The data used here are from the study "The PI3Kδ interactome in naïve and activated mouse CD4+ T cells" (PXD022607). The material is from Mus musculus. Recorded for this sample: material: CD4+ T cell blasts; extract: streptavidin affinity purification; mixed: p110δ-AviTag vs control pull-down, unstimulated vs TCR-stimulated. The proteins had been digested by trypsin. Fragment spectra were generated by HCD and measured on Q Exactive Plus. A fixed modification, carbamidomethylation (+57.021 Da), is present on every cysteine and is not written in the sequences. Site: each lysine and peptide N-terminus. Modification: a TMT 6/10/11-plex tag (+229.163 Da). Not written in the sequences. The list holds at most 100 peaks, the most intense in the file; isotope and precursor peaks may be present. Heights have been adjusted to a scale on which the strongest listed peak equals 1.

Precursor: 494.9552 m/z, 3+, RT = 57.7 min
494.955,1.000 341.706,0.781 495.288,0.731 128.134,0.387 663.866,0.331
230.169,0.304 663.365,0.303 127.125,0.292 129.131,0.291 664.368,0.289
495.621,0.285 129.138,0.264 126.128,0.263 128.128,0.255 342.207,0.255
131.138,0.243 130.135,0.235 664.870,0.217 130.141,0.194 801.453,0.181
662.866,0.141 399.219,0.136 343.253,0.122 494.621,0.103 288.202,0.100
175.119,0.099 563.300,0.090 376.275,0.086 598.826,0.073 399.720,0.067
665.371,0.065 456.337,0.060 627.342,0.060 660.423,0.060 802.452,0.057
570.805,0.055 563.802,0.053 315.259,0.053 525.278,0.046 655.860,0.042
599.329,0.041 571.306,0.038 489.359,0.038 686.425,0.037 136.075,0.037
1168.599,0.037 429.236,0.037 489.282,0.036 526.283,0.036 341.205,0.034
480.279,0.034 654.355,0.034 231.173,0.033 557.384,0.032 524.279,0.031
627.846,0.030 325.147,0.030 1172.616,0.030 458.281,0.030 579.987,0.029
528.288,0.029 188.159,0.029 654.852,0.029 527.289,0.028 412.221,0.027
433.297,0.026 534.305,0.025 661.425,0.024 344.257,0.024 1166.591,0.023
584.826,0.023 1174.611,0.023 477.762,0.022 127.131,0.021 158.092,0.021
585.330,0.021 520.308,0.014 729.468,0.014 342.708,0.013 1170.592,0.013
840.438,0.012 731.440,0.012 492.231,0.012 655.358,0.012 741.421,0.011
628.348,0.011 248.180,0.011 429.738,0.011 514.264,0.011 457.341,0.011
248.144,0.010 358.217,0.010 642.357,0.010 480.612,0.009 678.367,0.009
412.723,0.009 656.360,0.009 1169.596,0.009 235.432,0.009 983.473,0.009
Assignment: LITEDVQGK with a sodium ion in place of a proton (+21.982 Da) (unlocalised) - strong
Measured neutral mass: 1481.844 Da
Ions assigned: y1 = 376.275; y2 = 433.297; y4 = 660.423; y5++ = 399.219; y7++ = 514.264; y8++ = 570.805; b1 = 343.253; b2 = 456.337; b3 = 557.384; b4 = 686.425; a1 = 315.259; precursor-NH3+++ = 489.282; precursor+++ = 494.955; intact tag = 230.169; tag reporter = 126.128; tag reporter = 127.125; tag reporter = 127.131; tag reporter = 128.128; tag reporter = 128.134; tag reporter = 129.131; tag reporter = 129.138; tag reporter = 130.135; tag reporter = 130.141; tag reporter = 131.138; intact tag M+1 = 231.173; b1 M+1 = 344.257; y5++ M+1 = 399.720; b2 M+1 = 457.341; precursor+++ M+1 = 495.288; precursor+++ M+2 = 495.621; y8++ M+1 = 571.306; y4 M+1 = 661.425